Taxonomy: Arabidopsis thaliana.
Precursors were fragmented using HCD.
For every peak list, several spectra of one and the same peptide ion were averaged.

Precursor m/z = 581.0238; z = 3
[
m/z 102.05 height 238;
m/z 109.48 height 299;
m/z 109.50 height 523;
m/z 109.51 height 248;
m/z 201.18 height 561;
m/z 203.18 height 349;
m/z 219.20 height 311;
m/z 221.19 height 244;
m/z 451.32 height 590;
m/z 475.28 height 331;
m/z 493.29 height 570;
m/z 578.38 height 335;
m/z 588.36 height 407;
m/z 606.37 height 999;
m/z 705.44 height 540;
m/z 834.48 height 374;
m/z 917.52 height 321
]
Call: (itraq8)-TSLVETLLEK(itraq8) (prob. 0.99)
Mods: an iTRAQ 8-plex tag on the N-terminus and an iTRAQ 8-plex tag on K10
Bond coverage: 5 of 9
Protein: Tropinone reductase homolog At5g06060 (At5g06060, Q9LHT0)
Protein positions: 196-205
Taxon: Arabidopsis thaliana
Peak labels:
606.37  b3
451.32  y1
493.29  b2
705.44  b4
588.36  b3-H2O
834.48  b5
578.38  a3
475.28  b2-H2O
917.52  b6-H2O
102.05  imm E